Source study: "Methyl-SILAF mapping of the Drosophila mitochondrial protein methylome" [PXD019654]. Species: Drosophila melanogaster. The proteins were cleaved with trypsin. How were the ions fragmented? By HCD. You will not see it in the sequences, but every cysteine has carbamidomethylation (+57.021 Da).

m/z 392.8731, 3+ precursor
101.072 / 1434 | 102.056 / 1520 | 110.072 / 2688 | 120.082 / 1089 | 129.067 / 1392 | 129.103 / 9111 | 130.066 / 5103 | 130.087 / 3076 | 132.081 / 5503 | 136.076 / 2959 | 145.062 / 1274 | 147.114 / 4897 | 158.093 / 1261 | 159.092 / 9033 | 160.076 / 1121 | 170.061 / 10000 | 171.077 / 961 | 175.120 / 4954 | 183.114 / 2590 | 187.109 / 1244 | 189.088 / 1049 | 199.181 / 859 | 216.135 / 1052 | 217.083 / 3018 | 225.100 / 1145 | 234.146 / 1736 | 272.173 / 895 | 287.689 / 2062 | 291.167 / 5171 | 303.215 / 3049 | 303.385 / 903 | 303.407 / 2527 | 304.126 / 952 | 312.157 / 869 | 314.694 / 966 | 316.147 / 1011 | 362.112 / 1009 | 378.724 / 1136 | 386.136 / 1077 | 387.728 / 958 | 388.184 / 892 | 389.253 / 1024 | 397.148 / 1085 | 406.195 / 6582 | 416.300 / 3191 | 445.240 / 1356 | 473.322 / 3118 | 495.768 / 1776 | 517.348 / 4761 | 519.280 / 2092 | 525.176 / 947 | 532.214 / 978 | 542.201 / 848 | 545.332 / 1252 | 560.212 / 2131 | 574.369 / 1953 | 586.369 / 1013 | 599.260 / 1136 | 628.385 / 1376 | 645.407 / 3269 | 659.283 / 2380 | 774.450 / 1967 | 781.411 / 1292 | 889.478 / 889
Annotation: [(147.114, "y1"), (303.215, "y2"), (416.300, "y3"), (517.348, "y4"), (645.407, "y5"), (774.450, "y6"), (387.728, "y6^2"), (889.478, "y7"), (445.240, "y7^2"), (495.768, "y8^2"), (129.103, "y1-18"), (130.087, "y1-17"), (628.385, "y5-17"), (314.694, "y5-17^2"), (378.724, "y6-18^2"), (101.072, "imm. Q"), (102.056, "imm. E"), (159.092, "imm. W")]
Sequence: WTDEQTLRK (confident)
Monoisotopic mass: 1175.5935 Da
Mass error: +3.4 ppm
Explained intensity: 36%
Cleavages seen: 8 of 8
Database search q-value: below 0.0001
Protein's organism: Drosophila melanogaster
Measured neutral mass: 1175.597 Da
Residues the ladder does not order: none